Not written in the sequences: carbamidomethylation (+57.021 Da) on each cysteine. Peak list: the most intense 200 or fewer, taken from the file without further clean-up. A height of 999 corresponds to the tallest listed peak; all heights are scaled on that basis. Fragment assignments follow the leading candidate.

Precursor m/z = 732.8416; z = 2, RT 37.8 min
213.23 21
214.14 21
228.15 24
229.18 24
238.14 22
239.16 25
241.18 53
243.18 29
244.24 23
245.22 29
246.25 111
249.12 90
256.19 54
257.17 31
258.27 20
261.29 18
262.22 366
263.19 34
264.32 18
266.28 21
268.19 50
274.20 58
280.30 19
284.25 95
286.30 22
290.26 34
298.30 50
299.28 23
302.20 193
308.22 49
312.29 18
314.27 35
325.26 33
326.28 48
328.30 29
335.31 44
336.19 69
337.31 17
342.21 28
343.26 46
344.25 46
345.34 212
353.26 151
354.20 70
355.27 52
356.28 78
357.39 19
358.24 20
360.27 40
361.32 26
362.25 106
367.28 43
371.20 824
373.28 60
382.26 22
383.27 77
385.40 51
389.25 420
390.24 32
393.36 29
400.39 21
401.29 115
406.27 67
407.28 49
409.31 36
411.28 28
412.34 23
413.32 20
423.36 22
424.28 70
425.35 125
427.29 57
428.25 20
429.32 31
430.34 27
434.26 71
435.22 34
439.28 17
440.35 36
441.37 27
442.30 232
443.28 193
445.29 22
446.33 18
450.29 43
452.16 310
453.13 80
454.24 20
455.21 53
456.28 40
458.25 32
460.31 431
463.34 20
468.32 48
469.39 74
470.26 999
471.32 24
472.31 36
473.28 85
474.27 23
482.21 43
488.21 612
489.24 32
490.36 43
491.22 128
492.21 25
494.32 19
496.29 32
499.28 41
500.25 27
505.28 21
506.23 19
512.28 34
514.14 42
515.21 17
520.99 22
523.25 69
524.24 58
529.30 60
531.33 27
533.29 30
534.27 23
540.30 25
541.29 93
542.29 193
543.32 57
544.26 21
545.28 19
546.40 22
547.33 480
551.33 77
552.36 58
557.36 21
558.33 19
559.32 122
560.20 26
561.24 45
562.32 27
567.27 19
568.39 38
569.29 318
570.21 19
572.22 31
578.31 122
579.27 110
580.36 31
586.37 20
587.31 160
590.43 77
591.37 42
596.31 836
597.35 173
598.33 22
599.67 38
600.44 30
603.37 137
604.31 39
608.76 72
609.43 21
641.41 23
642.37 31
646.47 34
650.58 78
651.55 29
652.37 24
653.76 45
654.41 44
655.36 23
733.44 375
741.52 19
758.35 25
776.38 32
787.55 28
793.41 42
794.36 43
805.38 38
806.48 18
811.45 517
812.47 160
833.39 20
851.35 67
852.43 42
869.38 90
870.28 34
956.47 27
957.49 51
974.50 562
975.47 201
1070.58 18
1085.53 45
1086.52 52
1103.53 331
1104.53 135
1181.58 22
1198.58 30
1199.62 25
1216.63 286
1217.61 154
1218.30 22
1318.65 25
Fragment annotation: 284.25 [y2 +HK]; 499.28 [y4 +NT]; 596.31 [y5 +P]; 811.45 [y7 +SQ]; 974.50 [y8 +Y]; 488.21 [y8(2+)]; 1103.53 [y9 +E]; 1216.63 [y10 +I]; 249.12 [b2 +TM[Oxidation]]; 362.25 [b3 +I]; 491.22 [b4 +E]; 869.38 [b7 +YSQ]; 1181.58 [b10 +PNT]; 1318.65 [b11 +H]; 482.21 [y4-NH3]; 578.31 [y5-H2O]; 793.41 [y7-H2O]; 956.47 [y8-H2O]; 957.49 [y8-NH3]; 1085.53 [y9-H2O]; 1086.52 [y9-NH3]; 1198.58 [y10-H2O]; 473.28 [b4-H2O]; 851.35 [b7-H2O]; 474.27 [b4-H2O M+1]; 492.21 [b4 M+1]; 597.35 [y5 M+1]; 812.47 [y7 M+1]; 870.28 [b7 M+1]; 975.47 [y8 M+1]; 1104.53 [y9 M+1]; 1217.61 [y10 M+1]
Candidates, best first:
* TM[Oxidation]IEYSQPNTHK	0.99
Modified residues: oxidation on M2; Calculated monoisotopic mass: 1463.6715 Da; Precursor error: -1.9 ppm; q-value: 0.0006; Protein's organism: Bdellovibrio bacteriovorus

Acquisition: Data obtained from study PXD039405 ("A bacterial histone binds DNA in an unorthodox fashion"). The protease used was trypsin. Fragmented by CID. Fragment masses are of low resolution, good to about 0.5 m/z.